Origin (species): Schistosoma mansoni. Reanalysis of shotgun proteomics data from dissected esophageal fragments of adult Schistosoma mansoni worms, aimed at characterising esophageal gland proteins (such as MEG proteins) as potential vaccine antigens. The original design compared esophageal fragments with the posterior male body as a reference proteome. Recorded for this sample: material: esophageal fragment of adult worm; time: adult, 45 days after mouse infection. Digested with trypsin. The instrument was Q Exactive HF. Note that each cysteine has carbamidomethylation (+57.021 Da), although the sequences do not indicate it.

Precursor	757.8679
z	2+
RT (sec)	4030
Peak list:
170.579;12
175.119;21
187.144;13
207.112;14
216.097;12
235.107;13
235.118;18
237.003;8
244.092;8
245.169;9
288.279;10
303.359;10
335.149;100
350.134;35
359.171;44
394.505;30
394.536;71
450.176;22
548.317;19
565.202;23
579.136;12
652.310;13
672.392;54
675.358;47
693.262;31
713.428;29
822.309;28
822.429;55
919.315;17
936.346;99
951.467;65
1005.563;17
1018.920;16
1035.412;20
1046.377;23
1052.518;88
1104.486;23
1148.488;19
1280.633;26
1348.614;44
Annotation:
  175.119 y1 +R
  675.358 y6
  822.429 y7 +F
  951.467 y8 +E
  1052.518 y9 +T
  1280.633 y11 +DL
  235.107 b2 +AY
  350.134 b3 +D
  207.112 a2
Call: AYDLTEFGGCILR
Match confidence: almost certain
Alternative assignments: none close
Modified residues: only the fixed ones | Calculated mass: 1513.7235 Da | Cleavages seen: 7 of 12 | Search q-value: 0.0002 | Order taken from the database: A1-Y2, G8-L12